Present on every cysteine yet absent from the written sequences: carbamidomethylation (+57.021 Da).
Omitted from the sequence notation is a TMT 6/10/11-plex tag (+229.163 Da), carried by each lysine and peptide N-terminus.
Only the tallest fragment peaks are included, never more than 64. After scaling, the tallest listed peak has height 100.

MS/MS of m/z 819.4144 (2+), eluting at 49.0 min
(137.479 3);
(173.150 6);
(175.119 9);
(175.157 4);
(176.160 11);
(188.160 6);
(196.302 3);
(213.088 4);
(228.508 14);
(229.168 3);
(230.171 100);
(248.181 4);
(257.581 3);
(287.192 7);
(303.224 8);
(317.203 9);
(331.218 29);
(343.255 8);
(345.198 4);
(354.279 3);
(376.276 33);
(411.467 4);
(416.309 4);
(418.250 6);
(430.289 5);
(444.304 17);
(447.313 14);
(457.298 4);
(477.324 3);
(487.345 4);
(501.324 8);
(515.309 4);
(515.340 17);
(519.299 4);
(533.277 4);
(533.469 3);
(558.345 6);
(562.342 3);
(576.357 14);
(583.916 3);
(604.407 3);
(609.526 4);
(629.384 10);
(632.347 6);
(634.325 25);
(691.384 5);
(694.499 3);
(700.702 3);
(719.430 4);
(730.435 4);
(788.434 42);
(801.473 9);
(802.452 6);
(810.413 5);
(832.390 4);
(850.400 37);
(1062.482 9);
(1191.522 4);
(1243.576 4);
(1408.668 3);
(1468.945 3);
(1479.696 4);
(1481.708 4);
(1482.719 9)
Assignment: TSTDTDPDEAK, 0.99
Modifications: only the fixed ones; Bonds covered: 9 of 10; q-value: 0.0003; Observed mass: 1636.814 Da
Marked peaks:
int. DP: 213.09
whole tag: 230.17
a1: 303.22
b1: 331.22
y1: 376.28
b2: 418.25
y2-NH3: 430.29
y2: 447.31
b3: 519.30
y3-H2O: 558.35
y3: 576.36
b4: 634.33
y4: 691.38
y5: 788.43
parent-H2O 2+: 810.41
b6-H2O: 832.39
b6: 850.40
b8: 1062.48
b9: 1191.52

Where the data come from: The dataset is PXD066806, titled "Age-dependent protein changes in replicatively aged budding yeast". The biological material was derived from Saccharomyces cerevisiae. Experimental condition: strain: BY4743 (diploid); material: isolated nuclei. Protease used: trypsin. The spectra were recorded on Q Exactive.